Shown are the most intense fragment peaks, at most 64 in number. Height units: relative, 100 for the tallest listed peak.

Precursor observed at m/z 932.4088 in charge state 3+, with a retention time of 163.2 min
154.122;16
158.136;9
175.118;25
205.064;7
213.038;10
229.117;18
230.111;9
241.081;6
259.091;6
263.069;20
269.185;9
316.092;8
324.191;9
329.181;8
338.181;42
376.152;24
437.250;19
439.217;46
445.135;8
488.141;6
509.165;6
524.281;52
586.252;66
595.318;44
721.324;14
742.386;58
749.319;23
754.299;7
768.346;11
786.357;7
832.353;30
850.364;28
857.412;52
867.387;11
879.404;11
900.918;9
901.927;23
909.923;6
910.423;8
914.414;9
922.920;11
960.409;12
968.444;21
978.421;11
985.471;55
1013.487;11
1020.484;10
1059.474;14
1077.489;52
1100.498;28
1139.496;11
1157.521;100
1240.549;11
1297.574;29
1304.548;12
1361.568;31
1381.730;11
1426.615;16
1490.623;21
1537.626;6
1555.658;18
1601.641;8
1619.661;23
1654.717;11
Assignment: [-17.0265]-QVLDM[+15.9949]YTQVVEEGM[+15.9949]GDQDFASVYR (prob. 99%)
Elemental formula: C120H179N29O44S2; Monoisotopic mass: 2794.2102 Da; Mass error: -2.0 ppm; Share of listed intensity explained: 82%; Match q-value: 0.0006; Protein: 3-hydroxyisobutyrate dehydrogenase (CHLRE_14g630859v5, A0A2K3CYQ5); Position in protein: 356-379; Order taken from the database: Q1-L3
Ions assigned:
175.118  y1
205.064  int(GM[+15.9949])
229.117  int(LD)
230.111  int(TQ)
241.081  int(EE-H2O)
259.091  int(EE)
263.069  int(DM[+15.9949])
324.191  b3
329.181  int(TQV)
338.181  y2
376.152  int(LDM[+15.9949])
437.250  y3
439.217  b4
524.281  y4
586.252  b5
595.318  y5
721.324  a6
742.386  y6
749.319  b6
832.353  b7-H2O
850.364  b7
857.412  y7
960.409  b8-H2O
968.444  y8-NH3
978.421  b8
985.471  y8
1013.487  b9-CH4SO
1059.474  b9-H2O
1077.489  b9
1100.498  y9
1157.521  y10
1240.549  y11-CH4SO
1297.574  y12-CH4SO
1304.548  y11
1361.568  y12
1426.615  y13-CH4SO
1490.623  y13
1555.658  y14-CH4SO
1601.641  y14-H2O
1619.661  y14

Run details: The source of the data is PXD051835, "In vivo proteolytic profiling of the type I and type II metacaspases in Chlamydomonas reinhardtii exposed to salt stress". Derived from Chlamydomonas reinhardtii. Digestion: trypsin. Source instrument: Q Exactive HF.